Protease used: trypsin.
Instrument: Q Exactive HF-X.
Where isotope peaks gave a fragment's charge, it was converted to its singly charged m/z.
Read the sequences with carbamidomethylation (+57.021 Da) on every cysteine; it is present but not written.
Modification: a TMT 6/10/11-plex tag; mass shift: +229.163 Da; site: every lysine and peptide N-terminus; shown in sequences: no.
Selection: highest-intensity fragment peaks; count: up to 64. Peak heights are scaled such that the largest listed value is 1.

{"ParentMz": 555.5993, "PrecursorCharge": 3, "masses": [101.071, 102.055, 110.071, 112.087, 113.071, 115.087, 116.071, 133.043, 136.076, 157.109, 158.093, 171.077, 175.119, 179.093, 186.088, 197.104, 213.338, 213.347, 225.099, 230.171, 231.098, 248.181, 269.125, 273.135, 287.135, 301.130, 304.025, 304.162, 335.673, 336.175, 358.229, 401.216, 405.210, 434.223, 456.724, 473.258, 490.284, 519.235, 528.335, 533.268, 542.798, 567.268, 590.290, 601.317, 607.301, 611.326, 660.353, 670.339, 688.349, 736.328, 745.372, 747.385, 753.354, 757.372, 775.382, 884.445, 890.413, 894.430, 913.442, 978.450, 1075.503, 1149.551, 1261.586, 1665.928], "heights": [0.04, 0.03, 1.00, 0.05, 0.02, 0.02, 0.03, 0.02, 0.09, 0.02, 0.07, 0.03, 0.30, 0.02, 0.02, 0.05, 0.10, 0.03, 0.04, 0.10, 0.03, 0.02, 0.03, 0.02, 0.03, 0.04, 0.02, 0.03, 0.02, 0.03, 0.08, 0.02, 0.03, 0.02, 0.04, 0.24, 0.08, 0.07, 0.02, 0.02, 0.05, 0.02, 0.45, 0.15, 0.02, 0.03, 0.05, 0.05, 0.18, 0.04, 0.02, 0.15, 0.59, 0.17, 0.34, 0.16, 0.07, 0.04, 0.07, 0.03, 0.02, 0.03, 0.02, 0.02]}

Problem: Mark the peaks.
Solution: 175.119 is y1, 304.162 is y2, 405.210 is y3, 533.268 is y4, 590.290 is y5, 753.354 is y6, 890.413 is y7, 358.229 is b1, 473.258 is b2, 601.317 is b3, 688.349 is b4, 775.382 is b5, 456.724 is b6^2, 1075.503 is b7, 157.109 is y1-18, 158.093 is y1-17, 287.135 is y2-17, 736.328 is y6-17, 670.339 is b4-18, 757.372 is b5-18, 894.430 is b6-18, 660.353 is a4, 747.385 is a5, 186.088 is internal GQ, 197.104 is internal SH-28, 225.099 is internal SH, 231.098 is internal TE, 273.135 is internal HY-28, 301.130 is internal HY, 101.071 is immonium Q, 102.055 is immonium E, 110.071 is immonium H, 112.087 is immonium R-17, 136.076 is immonium Y, 230.171 is whole tag

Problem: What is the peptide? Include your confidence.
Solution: QDQSSHYGQTER, probability 99%